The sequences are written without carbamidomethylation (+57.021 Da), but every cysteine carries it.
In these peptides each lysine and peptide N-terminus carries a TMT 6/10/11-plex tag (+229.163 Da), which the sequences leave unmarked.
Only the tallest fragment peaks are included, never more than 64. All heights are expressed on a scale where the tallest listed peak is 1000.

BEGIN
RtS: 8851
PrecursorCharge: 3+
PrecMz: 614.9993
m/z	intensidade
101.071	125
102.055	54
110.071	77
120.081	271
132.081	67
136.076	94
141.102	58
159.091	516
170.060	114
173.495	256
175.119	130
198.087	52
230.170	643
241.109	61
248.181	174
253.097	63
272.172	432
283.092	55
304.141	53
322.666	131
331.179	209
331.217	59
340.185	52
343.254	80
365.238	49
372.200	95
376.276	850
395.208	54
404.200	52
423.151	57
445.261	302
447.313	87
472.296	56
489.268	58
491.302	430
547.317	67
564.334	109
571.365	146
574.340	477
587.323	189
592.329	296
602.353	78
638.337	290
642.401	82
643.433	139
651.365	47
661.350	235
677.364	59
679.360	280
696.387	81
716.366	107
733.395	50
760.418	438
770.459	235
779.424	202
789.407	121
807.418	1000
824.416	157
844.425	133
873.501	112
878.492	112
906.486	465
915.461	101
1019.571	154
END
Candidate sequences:
- TNFSQVLWM(ox)DK - very high, 99%
PTMs: oxidation on M9 | Molecular formula: C78[13C]8H133N17[15N]2O23S | Monoisotopic mass: 1841.9752 Da | Backbone bonds with an ion: 10 of 10 | Taxon: Sus scrofa | Observed mass: 1841.976 Da
Annotation:
376.28	y1
491.30	y2
638.34	y3
824.42	y4
331.22	b1
445.26	b2
592.33	b3
679.36	b4
807.42	b5
906.49	b6
1019.57	b7
574.34	y3-CH4SO
760.42	y4-CH4SO
404.20	y4-NH3++
873.50	y5-CH4SO
661.35	b4-H2O
789.41	b5-H2O
564.33	a3
651.37	a4
779.42	a5
878.49	a6
101.07	Imm-Q
120.08	Imm-F
159.09	Imm-W
230.17	whole tag

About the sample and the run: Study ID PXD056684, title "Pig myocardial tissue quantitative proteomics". The sample was sourced from Sus scrofa domesticus. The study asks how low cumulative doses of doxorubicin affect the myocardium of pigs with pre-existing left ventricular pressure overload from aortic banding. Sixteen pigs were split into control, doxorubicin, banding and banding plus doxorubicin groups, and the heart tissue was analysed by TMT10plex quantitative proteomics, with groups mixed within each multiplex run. Conditions of this sample: strain: Large White; material: myocardial tissue. The peptides result from digestion with trypsin. The instrument in this experiment was Orbitrap Fusion; ions were fragmented by HCD.